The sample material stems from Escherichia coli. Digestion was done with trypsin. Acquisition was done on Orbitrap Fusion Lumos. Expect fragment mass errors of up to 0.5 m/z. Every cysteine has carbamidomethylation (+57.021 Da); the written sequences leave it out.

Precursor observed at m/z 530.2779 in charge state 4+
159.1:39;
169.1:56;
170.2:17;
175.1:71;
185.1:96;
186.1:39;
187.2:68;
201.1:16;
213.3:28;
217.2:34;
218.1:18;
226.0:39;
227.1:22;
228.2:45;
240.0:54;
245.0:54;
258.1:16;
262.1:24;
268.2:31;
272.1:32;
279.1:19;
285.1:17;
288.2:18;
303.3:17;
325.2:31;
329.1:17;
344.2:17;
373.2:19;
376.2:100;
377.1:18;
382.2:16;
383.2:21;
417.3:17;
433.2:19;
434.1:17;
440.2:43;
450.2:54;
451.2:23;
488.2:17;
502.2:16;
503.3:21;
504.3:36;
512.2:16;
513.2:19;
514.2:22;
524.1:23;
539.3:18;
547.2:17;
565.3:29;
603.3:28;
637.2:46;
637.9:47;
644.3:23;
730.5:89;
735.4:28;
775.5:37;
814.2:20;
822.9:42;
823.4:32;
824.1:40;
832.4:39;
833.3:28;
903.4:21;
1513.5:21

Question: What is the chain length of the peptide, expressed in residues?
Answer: Number of residues: 18.

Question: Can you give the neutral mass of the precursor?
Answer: Multiplying (m/z − 1.00728) by 4 gives a neutral mass of 2117.082 Da.

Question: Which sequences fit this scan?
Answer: VLTCGQWGERVPGLDFKR, confident

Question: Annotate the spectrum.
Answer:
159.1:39 immonium W;
169.1:56 ?;
170.2:17 ?;
175.1:71 y1;
185.1:96 a2;
186.1:39 ?;
187.2:68 ?;
201.1:16 ?;
213.3:28 b2;
217.2:34 ?;
218.1:18 ?;
226.0:39 y3++;
227.1:22 ?;
228.2:45 ?;
240.0:54 ?;
245.0:54 ?;
258.1:16 ?;
262.1:24 ?;
268.2:31 ?;
272.1:32 ?;
279.1:19 ?;
285.1:17 y2-H2O;
288.2:18 ?;
303.3:17 y2;
325.2:31 ?;
329.1:17 ?;
344.2:17 ?;
373.2:19 ?;
376.2:100 ?;
377.1:18 ?;
382.2:16 ?;
383.2:21 ?;
417.3:17 ?;
433.2:19 y3-NH3;
434.1:17 ?;
440.2:43 ?;
450.2:54 y3;
451.2:23 y3 13C;
488.2:17 ?;
502.2:16 ?;
503.3:21 a5;
504.3:36 ?;
512.2:16 ?;
513.2:19 b5-H2O;
514.2:22 ?;
524.1:23 ?;
539.3:18 ?;
547.2:17 y4-H2O;
565.3:29 y4;
603.3:28 ?;
637.2:46 ?;
637.9:47 y11++;
644.3:23 ?;
730.5:89 y12++;
735.4:28 y6;
775.5:37 ?;
814.2:20 ?;
822.9:42 y14++;
823.4:32 ?;
824.1:40 ?;
832.4:39 y7;
833.3:28 ?;
903.4:21 y15++;
1513.5:21 ?

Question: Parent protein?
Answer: Bifunctional purine biosynthesis protein PurH (purH, Q8X611), residues 364 to 381.

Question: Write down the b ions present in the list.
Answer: b2.

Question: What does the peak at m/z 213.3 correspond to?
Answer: The signal at m/z 213.3 is annotated b2: the first 2 residues (VL), charge 1+.

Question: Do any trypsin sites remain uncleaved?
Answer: Yes; the enzyme missed 2, after R10 and K17.